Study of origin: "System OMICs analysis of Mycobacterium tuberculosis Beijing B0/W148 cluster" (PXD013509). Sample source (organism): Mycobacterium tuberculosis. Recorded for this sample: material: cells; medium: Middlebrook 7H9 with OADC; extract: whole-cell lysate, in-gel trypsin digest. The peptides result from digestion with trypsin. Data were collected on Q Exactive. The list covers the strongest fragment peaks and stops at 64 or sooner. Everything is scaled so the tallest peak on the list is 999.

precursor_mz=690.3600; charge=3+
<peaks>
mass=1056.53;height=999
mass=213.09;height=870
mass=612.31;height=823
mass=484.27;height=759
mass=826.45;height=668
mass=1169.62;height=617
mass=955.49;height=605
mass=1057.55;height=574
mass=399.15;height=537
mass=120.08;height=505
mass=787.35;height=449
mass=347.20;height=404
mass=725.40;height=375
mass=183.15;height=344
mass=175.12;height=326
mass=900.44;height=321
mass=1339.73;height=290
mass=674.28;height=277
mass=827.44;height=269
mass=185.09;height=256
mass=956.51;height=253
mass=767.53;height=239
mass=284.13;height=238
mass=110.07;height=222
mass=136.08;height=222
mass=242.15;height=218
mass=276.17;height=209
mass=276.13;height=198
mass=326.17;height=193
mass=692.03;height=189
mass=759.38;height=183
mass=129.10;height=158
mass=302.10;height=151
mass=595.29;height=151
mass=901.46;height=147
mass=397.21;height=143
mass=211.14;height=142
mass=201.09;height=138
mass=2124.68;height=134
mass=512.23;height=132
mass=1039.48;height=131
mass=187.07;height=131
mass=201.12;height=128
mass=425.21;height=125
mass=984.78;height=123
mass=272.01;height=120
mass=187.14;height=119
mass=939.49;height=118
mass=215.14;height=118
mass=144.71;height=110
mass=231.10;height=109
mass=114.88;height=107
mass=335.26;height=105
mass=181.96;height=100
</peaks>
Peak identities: imm(H) at 110.07, imm(F) at 120.08, y1+ at 175.12, a2+ at 183.15, PD-CO internal at 185.09, DA internal at 187.07, LT-CO internal at 187.14, b2+ at 211.14, PD internal at 213.09, LT internal at 215.14, TE internal at 231.10, IQ internal at 242.15, FAG internal at 276.13, y2+ at 276.17, DAD internal at 302.10, b3+ at 326.17, y3+ at 347.20, b4+ at 397.21, PDAD internal at 399.15, y4+ at 484.27, b5+ at 512.23, y5-NH3+ at 595.29, y5+ at 612.31, y6+ at 725.40, b8+ at 787.35, y7+ at 826.45, b9+ at 900.44, y8+ at 955.49, y9+ at 1056.53, y10+ at 1169.62, y12+ at 1339.73
Proposed peptides:
  LPDADFAGLLTETIQHATR (prob. 98%)
Modified residues: none | Chemical formula: C91H145N25O30 | Monoisotopic mass: 2068.0589 Da | Mass error: -0.4 ppm | Matched intensity: 73% | Bond coverage: 16 of 18 | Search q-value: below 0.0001 | Protein match: ATPase BagA (bagA, P9WKX5) | Residues: 276-294 | Organism: Mycobacterium tuberculosis | Neutral mass: 2068.058 Da | Order taken from the database: L1-P2, F6-A7